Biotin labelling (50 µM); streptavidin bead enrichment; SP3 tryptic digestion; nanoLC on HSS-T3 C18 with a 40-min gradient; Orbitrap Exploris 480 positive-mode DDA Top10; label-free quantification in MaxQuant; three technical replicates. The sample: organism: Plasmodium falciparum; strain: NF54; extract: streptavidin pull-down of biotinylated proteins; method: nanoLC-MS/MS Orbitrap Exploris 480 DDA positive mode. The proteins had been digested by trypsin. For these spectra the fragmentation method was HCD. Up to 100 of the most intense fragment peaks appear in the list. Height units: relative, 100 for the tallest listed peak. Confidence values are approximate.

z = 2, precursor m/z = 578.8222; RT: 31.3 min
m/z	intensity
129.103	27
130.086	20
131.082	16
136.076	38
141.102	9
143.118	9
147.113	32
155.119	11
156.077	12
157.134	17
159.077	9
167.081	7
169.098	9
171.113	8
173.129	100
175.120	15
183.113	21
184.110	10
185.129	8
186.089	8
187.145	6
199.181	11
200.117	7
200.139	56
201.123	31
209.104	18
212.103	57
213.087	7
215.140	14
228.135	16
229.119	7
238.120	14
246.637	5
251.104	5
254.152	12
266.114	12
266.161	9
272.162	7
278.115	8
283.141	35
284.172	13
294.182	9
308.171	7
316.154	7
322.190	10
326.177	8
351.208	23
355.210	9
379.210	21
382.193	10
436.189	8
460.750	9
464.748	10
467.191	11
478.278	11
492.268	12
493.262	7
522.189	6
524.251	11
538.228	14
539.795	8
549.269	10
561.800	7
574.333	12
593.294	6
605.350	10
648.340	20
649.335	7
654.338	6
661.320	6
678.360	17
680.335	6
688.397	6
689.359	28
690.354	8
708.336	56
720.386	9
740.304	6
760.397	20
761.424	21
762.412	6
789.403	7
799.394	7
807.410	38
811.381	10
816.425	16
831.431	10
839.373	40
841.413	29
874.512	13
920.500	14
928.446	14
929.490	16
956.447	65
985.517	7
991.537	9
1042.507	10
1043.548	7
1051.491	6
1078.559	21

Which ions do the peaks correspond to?
- y1+, 147.11
- y3+, 436.19
- y4+, 549.27
- y5+, 648.34
- y6+, 761.42
- y7+, 874.51
- b2+, 212.10
- b3+, 283.14
- y1-H2O+, 129.10
- y1-NH3+, 130.09
- b3-NH3+, 266.11
- a2+, 184.11

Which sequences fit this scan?
NPALLVLC[+57.0215]EK, high, 90%

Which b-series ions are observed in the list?
b2 and b3.

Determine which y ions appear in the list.
y1, y3, y4, y5, y6 and y7.

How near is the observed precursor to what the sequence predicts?
The expected m/z is 578.8234, making the error -2.0 ppm.

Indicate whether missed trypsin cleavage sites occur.
There are none.